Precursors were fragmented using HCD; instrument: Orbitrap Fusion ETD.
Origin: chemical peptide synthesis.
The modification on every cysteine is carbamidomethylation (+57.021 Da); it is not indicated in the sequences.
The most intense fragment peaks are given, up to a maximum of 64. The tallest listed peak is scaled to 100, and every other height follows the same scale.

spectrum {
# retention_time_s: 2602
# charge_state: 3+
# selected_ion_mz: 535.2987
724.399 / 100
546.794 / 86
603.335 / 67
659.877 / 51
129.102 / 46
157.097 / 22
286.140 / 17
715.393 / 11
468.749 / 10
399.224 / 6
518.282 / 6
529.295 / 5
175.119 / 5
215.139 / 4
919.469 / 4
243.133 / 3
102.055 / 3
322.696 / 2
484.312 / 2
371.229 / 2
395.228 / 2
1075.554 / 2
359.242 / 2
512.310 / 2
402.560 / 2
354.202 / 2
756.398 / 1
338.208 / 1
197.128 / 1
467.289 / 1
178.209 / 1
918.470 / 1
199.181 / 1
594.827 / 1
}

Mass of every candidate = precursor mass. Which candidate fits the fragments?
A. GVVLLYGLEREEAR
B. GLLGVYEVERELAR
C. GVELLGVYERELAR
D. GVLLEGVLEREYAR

Option C: GVELLGVYERELAR. Matched b and y ions by option: 4 for A, 5 for B, 14 for C and 8 for D.

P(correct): 0.99
Fragment matches:
y1 175.12
y3 359.24
y5²⁺ 322.70
y7²⁺ 468.75
y8²⁺ 518.28
y9²⁺ 546.79
y10²⁺ 603.34
y11²⁺ 659.88
y12²⁺ 724.40
b2 157.10
b3 286.14
b4 399.22
b5 512.31
b13²⁺ 715.39
y6-NH3 756.40
y7-NH3 919.47
y9-NH3 1075.55
y10-NH3²⁺ 594.83
a2 129.10
a4 371.23
a5 484.31
parent-H2O³⁺ 529.30
internal EL-CO 215.14
internal EL 243.13
Imm-E 102.06